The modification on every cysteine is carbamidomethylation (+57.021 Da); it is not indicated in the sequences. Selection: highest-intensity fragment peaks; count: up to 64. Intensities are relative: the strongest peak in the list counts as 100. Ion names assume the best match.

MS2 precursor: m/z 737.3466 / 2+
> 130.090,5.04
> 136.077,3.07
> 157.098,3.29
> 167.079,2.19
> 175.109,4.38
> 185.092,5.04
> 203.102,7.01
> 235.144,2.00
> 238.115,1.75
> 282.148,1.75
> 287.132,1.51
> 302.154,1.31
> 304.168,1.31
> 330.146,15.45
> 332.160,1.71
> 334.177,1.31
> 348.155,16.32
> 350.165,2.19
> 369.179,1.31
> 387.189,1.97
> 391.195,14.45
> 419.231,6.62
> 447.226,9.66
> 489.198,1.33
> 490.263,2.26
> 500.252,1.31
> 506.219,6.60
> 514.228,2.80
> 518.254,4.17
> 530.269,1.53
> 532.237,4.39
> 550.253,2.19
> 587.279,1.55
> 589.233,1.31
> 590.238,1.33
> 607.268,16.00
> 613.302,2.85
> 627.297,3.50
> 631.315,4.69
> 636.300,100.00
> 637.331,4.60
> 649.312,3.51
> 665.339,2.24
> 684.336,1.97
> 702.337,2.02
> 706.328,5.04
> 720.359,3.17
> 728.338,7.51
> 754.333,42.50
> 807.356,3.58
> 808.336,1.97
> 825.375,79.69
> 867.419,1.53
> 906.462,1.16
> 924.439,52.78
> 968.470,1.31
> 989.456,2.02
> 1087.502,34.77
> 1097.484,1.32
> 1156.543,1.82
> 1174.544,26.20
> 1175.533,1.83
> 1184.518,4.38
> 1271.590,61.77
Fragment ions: 304.168 y2 +ER, 391.195 y3 +S, 506.219 y4 +D, 607.268 y5 +T, 754.333 y6 +F, 825.375 y7 +A, 924.439 y8 +V, 1087.502 y9 +Y, 1174.544 y10 +S, 1271.590 y11 +P, 636.300 y11++, 203.102 b2 +TT, 387.189 b4 +PS, 550.253 b5 +Y, 649.312 b6 +V, 720.359 b7 +A, 867.419 b8 +F, 968.470 b9 +T, 287.132 y2-NH3, 489.198 y4-NH3, 590.238 y5-NH3, 807.356 y7-H2O, 808.336 y7-NH3, 1156.543 y10-H2O, 627.297 y11-H2O++, 185.092 b2-H2O, 282.148 b3-H2O, 369.179 b4-H2O, 532.237 b5-H2O, 631.315 b6-H2O, 702.337 b7-H2O, 175.109 a2, 728.338 precursor-H2O++, 330.146 int. PSY-H2O, 334.177 int. YVA, 348.155 int. PSY, 419.231 int. VAFT, 447.226 int. PSYV, 136.077 Y immonium
Ranking:
  TTPSYVAFTDSER (very strong)
Modifications: none
Molecular formula: C64H96N16O24
Theoretical neutral mass: 1472.6783 Da
Precursor error: +0.2 ppm
Explained intensity: 90%
Bonds covered: 10 of 12
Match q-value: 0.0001
Measured neutral mass: 1472.679 Da
Stretches of unproven order: E12-R13

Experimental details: Sample species: Arabidopsis thaliana. Proteins were cut into peptides with trypsin. The data come from TripleTOF 5600.